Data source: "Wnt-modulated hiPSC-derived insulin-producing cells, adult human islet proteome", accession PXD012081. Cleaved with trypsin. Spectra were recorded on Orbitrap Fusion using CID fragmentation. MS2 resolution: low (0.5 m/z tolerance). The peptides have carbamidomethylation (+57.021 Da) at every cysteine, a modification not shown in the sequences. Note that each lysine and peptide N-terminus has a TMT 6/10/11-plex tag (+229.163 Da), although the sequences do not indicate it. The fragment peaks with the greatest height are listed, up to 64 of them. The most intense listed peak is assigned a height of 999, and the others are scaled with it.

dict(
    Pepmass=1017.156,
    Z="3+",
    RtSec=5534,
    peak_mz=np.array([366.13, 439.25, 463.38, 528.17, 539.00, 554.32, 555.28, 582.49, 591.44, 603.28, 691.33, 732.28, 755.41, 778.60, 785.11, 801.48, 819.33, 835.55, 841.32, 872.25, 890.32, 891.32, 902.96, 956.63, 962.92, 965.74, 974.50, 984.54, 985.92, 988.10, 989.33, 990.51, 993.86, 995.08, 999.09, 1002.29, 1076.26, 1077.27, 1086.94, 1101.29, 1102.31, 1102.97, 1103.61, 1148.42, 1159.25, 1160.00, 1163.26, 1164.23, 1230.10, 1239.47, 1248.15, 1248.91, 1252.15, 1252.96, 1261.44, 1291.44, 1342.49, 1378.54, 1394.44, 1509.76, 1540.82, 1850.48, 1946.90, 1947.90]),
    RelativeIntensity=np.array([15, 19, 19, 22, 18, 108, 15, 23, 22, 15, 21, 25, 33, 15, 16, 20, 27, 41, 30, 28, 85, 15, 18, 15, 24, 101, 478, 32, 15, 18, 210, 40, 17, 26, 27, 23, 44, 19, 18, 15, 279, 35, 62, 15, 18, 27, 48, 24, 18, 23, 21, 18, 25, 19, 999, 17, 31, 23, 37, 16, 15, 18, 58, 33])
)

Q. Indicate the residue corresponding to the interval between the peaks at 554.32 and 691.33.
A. A residue mass of 137.06, that of histidine (H), matches the observed gap of 137.01.

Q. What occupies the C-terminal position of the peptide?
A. R (arginine).

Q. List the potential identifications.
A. EMLESAVLPPEDMSQSGPSGSHPQGPR 0.99

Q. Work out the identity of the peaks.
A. 554.32: y5, 555.28: y5 iso1, 582.49: y12(2+), 691.33: y6, 732.28: b4, 755.41: y15(2+), 819.33: b5, 835.55: y8, 872.25: b6-H2O, 890.32: b6, 891.32: b6 iso1, 965.74: y19-H2O(2+) or y19-NH3(2+), 974.50: y19(2+), 989.33: b7, 990.51: b7 iso1, 1002.29: y10-NH3, 1076.26: y11, 1077.27: y11 iso1, 1102.31: b8, 1160.00: y23(2+), 1239.47: b22-H2O(2+), 1378.54: y14

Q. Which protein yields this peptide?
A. Ribosomal RNA processing protein 1 homolog B (RRP1B, Q14684), residues 485 to 511.

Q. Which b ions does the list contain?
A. b4, b5, b6, b7 and b8.

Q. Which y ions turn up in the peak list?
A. y5, y6, y8, y11, y12, y14, y15, y19 and y23.